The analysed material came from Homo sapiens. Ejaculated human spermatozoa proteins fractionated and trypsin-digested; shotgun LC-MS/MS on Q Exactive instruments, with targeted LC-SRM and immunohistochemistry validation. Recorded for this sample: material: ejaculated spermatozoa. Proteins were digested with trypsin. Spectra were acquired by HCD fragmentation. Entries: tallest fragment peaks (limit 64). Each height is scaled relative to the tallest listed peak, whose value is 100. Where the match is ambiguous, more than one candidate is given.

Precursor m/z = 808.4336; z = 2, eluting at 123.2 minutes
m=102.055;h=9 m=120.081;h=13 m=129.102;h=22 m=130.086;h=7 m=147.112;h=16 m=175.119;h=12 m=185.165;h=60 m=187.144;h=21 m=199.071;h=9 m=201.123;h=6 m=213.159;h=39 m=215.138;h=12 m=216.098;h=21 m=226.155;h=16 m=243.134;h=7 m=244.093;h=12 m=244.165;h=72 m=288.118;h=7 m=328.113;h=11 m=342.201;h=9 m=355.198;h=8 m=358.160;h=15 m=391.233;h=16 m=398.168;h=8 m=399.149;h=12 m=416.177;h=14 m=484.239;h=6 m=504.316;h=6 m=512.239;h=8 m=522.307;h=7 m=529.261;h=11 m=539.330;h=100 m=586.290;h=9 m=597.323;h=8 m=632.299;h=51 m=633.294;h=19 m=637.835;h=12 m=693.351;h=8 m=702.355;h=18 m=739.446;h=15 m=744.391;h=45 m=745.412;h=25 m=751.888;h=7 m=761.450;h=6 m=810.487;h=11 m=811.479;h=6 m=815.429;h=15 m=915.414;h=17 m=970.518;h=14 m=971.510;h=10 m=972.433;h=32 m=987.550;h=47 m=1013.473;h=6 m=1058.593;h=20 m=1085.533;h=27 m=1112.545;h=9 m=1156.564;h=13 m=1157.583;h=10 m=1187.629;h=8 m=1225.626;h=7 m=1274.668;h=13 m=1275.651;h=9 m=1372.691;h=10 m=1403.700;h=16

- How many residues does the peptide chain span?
  Residues: 14.

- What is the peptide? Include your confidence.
  * LVESEAPEKEIFPK (high, 99%)

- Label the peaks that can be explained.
  102.055 -> Imm-E | 120.081 -> Imm-F | 129.102 -> y1-H2O | 130.086 -> y1-NH3 | 147.112 -> y1 | 185.165 -> a2 | 213.159 -> b2 | 226.155 -> y2-H2O | 244.165 -> y2 | 288.118 -> internal SEA | 342.201 -> b3 | 355.198 -> internal PEK | 391.233 -> y3 | 484.239 -> internal PEKE | 504.316 -> y4 | 597.323 -> internal PEKEI | 637.835 -> y11^2 | 693.351 -> y12-H2O^2 | 702.355 -> y12^2 | 744.391 -> internal PEKEIF | 751.888 -> y13^2 | 761.450 -> y6 | 970.518 -> y8-NH3 | 987.550 -> y8 | 1058.593 -> y9 | 1112.545 -> b10 | 1187.629 -> y10 | 1225.626 -> b11 | 1274.668 -> y11 | 1372.691 -> b12 | 1403.700 -> y12

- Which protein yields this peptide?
  Dynein axonemal heavy chain 17 (DNAH17, Q9UFH2), residues 3803 to 3816.

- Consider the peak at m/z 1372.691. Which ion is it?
  m/z 1372.691 is labelled b12, which refers to the first 12 residues (LVESEAPEKEIF), charge 1+.

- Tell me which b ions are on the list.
  b2, b3, b10, b11 and b12.